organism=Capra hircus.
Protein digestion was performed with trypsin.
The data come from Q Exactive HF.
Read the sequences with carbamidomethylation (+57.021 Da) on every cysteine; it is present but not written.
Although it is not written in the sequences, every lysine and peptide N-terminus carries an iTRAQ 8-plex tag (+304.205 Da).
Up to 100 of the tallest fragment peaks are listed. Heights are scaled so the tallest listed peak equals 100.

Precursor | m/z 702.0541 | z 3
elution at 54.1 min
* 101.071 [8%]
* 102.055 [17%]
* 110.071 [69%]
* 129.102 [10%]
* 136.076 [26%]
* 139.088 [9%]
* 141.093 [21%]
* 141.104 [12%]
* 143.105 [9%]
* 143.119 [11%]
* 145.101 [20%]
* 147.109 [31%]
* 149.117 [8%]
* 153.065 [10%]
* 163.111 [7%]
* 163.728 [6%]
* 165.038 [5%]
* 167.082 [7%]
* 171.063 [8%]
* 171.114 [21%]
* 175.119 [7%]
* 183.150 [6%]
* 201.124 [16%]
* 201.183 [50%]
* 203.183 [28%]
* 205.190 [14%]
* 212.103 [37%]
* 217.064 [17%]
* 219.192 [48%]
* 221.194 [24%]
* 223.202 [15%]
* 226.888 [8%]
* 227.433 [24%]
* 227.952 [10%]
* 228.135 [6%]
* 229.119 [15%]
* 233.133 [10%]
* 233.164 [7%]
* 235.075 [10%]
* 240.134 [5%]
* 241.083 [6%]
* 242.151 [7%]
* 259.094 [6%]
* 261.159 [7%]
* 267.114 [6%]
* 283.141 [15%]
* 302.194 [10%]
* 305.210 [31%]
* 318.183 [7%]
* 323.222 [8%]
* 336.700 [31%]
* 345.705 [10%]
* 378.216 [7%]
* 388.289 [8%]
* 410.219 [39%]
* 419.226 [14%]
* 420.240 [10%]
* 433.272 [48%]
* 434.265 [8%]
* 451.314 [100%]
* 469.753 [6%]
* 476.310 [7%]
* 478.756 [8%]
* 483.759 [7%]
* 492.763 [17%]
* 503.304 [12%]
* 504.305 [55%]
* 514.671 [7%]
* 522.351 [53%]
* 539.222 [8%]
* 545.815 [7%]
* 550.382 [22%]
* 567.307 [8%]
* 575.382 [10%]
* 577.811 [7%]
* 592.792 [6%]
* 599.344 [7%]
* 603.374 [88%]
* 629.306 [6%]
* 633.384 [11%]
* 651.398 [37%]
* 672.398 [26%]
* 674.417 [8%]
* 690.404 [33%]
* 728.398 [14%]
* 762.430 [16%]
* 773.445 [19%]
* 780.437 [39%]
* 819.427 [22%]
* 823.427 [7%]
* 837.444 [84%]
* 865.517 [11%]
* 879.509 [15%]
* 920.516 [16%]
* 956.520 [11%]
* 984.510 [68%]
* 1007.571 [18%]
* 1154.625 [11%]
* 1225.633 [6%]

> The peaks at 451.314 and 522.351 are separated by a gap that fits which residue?
The gap equals 71.037 and corresponds to alanine (A), which has a residue mass of 71.037.

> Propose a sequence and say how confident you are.
QAVSM(ox)FLGAVEEAK (prob. 99%)

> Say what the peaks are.
ion	m/z
imm Q	101.071
imm E	102.055
internal-AV-CO	143.119
internal-AV	171.114
internal-VE-CO	201.124
internal-SM(ox)-H2O	217.064
internal-GAV	228.135
internal-VE	229.119
internal-FL-CO	233.164
internal-SM(ox)	235.075
internal-EE-H2O	241.083
internal-LGA	242.151
internal-EE	259.094
internal-FL	261.159
cleaved tag	305.210
b1	433.272
y1	451.314
a2	476.310
b2	504.305
y2	522.351
a3	575.382
b3	603.374
y3-H2O	633.384
y3	651.398
b4-H2O	672.398
b4	690.404
y4-H2O	762.430
b5-CH4SO	773.445
y4	780.437
b5-H2O	819.427
b5	837.444
y5	879.509
b6-CH4SO	920.516
a6	956.520
b6	984.510
y7	1007.571
b8	1154.625
b9	1225.633

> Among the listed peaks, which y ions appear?
y1, y2, y3, y4, y5 and y7.